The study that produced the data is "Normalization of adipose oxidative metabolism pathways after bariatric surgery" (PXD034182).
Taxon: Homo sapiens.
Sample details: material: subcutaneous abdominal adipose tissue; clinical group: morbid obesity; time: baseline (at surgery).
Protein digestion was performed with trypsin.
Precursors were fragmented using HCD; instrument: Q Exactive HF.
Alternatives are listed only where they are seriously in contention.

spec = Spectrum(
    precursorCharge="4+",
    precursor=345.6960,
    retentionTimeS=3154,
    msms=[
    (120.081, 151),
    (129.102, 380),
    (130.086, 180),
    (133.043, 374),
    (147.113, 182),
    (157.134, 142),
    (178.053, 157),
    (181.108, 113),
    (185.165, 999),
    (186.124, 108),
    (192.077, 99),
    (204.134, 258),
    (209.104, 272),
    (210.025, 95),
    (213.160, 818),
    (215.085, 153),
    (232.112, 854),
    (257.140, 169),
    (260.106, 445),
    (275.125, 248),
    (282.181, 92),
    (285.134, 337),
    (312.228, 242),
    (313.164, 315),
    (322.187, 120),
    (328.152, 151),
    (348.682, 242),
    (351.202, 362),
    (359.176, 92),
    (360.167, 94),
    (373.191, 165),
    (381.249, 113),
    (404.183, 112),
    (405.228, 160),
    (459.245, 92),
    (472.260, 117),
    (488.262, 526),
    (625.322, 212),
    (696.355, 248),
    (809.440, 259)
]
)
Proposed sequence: VLVC(+57.02)VLAHHFGK - 0.99
Elemental formula: C64H102N18O14S; Theoretical neutral mass: 1378.7544 Da; Mass error: +0.4 ppm; Matched intensity: 88%; From protein: Hemoglobin subunit beta (HBB, P68871); Species: Homo sapiens; Observed mass: 1378.755 Da; Cleavage: one end was not made by the enzyme; Stretches of unproven order: V1-L2
Labelled peaks:
147.113,y1
204.134,y2
351.202,y3
488.262,y4
625.322,y5
313.164,y5²⁺
696.355,y6
348.682,y6²⁺
809.440,y7
405.228,y7²⁺
213.160,b2
312.228,b3
472.260,b4
129.102,y1-H2O
130.086,y1-NH3
186.124,y2-H2O
185.165,a2
181.108,internal AH-CO
209.104,internal AH
232.112,internal VC(+57.02)-CO
257.140,internal HF-CO
260.106,internal VC(+57.02)
275.125,internal HH
285.134,internal HF
322.187,internal LAH
359.176,internal VC(+57.02)V
373.191,internal LVC(+57.02)
459.245,internal LAHH
120.081,Imm-F
133.043,Imm-C(cam)